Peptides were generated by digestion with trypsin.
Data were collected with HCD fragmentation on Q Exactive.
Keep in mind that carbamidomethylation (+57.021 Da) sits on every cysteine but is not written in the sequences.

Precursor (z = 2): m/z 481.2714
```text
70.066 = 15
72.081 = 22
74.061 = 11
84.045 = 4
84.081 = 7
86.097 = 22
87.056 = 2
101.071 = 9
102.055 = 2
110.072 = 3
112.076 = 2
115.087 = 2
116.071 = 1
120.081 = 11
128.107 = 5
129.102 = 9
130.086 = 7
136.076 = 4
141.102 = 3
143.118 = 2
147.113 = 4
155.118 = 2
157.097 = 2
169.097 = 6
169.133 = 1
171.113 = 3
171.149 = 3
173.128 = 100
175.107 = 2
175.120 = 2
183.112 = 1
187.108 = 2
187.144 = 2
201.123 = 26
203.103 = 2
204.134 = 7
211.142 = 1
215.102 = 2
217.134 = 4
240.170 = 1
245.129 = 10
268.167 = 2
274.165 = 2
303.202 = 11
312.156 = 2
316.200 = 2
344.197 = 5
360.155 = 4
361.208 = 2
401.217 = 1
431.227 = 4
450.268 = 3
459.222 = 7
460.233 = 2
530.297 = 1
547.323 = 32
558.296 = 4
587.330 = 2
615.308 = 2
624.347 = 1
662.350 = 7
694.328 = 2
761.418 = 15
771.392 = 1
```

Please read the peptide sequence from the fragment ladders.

Precursor record: m/z 481.2714 | charge 2+ | neutral mass 960.528 Da.

y series, C-terminal residue first, counted from water plus a proton (19.018):
y1 147.113: +128.095 = K
y2 204.134: +57.021 = G
y3 303.202: +99.068 = V
y4 450.268: +147.066 = F
y5 547.323: +97.055 = P
y6 662.350: +115.027 = D
y7 761.418: +99.068 = V
Spacing between the final y ion and MH+: 200.12 = tentatively L/I + S, or T + V, order unknown

What the steps support is <gap 200.12>VDPFVGK; they leave the rest open.

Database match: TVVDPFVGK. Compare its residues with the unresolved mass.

Gap 200.12 -> TV (200.116)
Whole peptide: calculated 960.528 Da, measured 960.528.

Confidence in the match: confident, 99%
Assignments:
ion	m/z
Imm-P	70.066
Imm-V	72.081
a1	74.061
Imm-K-NH3	84.081
Imm-F	120.081
y1-H2O	129.102
y1-NH3	130.086
y1	147.113
VG internal	157.097
a2	173.128
b2-H2O	183.112
y2-NH3	187.108
b2	201.123
y2	204.134
VD internal	215.102
PF-CO internal	217.134
PF internal	245.129
y5++	274.165
y3	303.202
VDP internal	312.156
PFV internal	344.197
DPF internal	360.155
PFVG internal	401.217
y4	450.268
VDPF internal	459.222
y5-NH3	530.297
y5	547.323
y6	662.350
y7	761.418